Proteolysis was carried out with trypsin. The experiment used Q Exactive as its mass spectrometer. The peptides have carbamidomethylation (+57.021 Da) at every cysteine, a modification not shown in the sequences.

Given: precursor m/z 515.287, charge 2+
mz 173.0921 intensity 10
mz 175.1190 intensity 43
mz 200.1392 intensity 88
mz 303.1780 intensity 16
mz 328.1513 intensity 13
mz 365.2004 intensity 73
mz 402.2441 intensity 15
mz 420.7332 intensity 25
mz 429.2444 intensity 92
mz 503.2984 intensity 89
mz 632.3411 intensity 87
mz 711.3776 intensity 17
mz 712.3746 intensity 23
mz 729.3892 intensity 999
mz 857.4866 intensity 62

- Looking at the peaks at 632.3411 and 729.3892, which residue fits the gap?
  Gap 97.0481: proline (P), residue mass 97.0528.

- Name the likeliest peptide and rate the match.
  - TAKPETVQR (prob. 99%)

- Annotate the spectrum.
  173.0921	b2
175.1190	y1
200.1392	AK internal
303.1780	y2
328.1513	PET internal
365.2004	y6^2
402.2441	y3
420.7332	y7-17^2
429.2444	y7^2
503.2984	y4
632.3411	y5
711.3776	y6-18
712.3746	y6-17
729.3892	y6
857.4866	y7